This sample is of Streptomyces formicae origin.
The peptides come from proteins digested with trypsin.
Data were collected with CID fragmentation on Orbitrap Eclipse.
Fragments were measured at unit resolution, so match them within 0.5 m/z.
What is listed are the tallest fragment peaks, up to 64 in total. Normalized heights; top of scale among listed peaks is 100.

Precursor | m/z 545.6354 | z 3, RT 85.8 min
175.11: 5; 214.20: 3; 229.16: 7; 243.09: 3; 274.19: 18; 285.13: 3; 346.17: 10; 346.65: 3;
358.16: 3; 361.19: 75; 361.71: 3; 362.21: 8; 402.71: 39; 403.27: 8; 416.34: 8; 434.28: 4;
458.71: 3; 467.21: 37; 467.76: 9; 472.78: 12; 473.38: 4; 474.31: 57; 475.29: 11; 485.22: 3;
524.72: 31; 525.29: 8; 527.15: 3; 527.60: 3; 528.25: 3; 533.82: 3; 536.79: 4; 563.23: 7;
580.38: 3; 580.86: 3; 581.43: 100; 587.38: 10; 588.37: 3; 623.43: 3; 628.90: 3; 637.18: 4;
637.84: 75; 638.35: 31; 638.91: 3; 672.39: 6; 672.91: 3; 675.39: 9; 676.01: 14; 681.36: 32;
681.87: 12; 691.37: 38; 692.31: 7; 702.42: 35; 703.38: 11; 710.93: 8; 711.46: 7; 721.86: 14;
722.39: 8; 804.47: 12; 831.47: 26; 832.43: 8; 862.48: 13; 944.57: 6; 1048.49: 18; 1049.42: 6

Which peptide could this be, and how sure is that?
* [TMTpro]-EEQLEDLLSVR | 99%

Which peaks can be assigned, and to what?
175.11 -> y_1, 274.19 -> y_2, 346.17 -> b_3(2+), 361.19 -> y_3, 402.71 -> b_4(2+), 416.34 -> y_7(2+), 434.28 -> b_1, 467.21 -> b_5(2+), 472.78 -> y_8(2+), 474.31 -> y_4, 475.29 -> y_4 iso1, 524.72 -> b_6(2+), 536.79 -> y_9(2+), 563.23 -> b_2, 581.43 -> b_7(2+), 587.38 -> y_5, 588.37 -> y_5 iso1, 628.90 -> b_8-H2O(2+), 637.84 -> b_8(2+), 672.39 -> b_9-H2O(2+), 681.36 -> b_9(2+), 691.37 -> b_3, 692.31 -> b_3 iso1, 702.42 -> y_6, 703.38 -> y_6 iso1, 721.86 -> b_10-H2O(2+), 804.47 -> b_4, 831.47 -> y_7, 832.43 -> y_7 iso1, 944.57 -> y_8, 1048.49 -> b_6, 1049.42 -> b_6 iso1

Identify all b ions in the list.
b1, b2, b3, b4, b5, b6, b7, b8 and b9.

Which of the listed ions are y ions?
y1, y2, y3, y4, y5, y6, y7, y8 and y9.

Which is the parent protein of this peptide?
TrkA family potassium uptake protein (J4032_09535, A0ABY3WHW6), residues 209 to 219; number of other genes with the same peptide: 1.